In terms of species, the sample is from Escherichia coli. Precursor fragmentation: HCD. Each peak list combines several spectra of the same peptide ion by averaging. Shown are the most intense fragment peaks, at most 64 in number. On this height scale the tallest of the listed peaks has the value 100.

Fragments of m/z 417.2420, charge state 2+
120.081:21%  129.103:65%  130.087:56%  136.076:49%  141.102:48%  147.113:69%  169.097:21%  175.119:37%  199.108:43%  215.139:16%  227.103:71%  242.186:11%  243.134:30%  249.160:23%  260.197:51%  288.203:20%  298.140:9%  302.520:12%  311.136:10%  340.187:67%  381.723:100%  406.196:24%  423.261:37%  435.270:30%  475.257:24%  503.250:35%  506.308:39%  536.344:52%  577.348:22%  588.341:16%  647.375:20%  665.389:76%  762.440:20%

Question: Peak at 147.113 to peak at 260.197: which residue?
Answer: The peaks are 113.084 apart, matching leucine or isoleucine (L/I) with residue mass 113.084.

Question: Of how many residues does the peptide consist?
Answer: Residue count: 7.

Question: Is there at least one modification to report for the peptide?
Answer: No.

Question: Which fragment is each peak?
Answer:
y1 147.113
y2 260.197
y3 423.261
y4 536.344
y5 665.389
y6 762.440
y6^2 381.723
b2 169.097
b3 298.140
y1-H2O 129.103
y1-NH3 130.087
y2-H2O 242.186
y5-H2O 647.375
a2 141.102
int PE-CO 199.108
int EL-CO 215.139
int PE 227.103
int EL 243.134
int PEL 340.187
int ELY 406.196
int PELY 503.250
Y immonium 136.076

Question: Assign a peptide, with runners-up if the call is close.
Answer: APELYLK [confident]

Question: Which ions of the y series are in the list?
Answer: y1, y2, y3, y4, y5 and y6.

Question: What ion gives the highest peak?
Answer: The ion y6^2 accounts for m/z 381.723: the last 6 residues (PELYLK), charge 2+.

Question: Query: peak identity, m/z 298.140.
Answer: It is b3 at m/z 298.140: the first 3 residues (APE), charge 1+.

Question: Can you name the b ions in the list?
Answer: b2 and b3.